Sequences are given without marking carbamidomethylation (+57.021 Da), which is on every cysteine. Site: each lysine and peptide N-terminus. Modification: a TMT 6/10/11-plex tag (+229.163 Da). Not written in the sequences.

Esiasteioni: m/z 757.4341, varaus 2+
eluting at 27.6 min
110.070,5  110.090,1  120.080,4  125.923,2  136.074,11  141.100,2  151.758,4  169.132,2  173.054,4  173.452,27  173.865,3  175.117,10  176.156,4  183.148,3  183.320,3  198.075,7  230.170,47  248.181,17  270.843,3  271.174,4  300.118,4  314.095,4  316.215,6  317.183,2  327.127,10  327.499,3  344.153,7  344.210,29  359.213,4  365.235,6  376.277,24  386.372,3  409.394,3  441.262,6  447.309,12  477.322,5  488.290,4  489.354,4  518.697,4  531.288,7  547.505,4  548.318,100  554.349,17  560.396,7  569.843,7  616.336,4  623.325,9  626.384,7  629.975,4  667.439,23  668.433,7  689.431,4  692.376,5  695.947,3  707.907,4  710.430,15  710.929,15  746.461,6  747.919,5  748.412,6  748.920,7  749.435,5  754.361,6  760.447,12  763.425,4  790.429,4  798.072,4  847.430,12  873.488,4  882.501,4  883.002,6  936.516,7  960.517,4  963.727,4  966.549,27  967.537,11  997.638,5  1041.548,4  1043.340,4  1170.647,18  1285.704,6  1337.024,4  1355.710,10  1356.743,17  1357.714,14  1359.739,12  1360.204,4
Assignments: 175.12 -> y1 +R | 548.32 -> y4 +PYL | 847.43 -> y7 +PSD | 960.52 -> y8 +L | 1170.65 -> y10 +PI | 344.21 -> b1 +N | 441.26 -> b2 +P | 554.35 -> b3 +I | 667.44 -> b4 +L | 966.55 -> b7 +PSD | 271.17 -> y2-17 | 531.29 -> y4-17 | 746.46 -> b5-18 | 316.22 -> a1 | 748.92 -> precursor-17^2 | 300.12 -> internal PSD | 136.07 -> Imm-Y | 230.17 -> intact tag
Peptide: NPILPSDPYLR [95%]
Mods: only the fixed ones
Mass error: +2.2 ppm
Share of listed intensity explained: 43%
Protein: Glutathione S-transferase U19 (GSTU19, Q9ZRW8)
Taxon: Arabidopsis thaliana
Measured neutral mass: 1512.854 Da
Residues the ladder does not order: P5-D7, P8-L10

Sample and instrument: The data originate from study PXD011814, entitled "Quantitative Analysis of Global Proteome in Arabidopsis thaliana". The sample was sourced from Arabidopsis thaliana. The digest was prepared with trypsin. The measurements used Q Exactive as the mass spectrometer and HCD for fragmentation.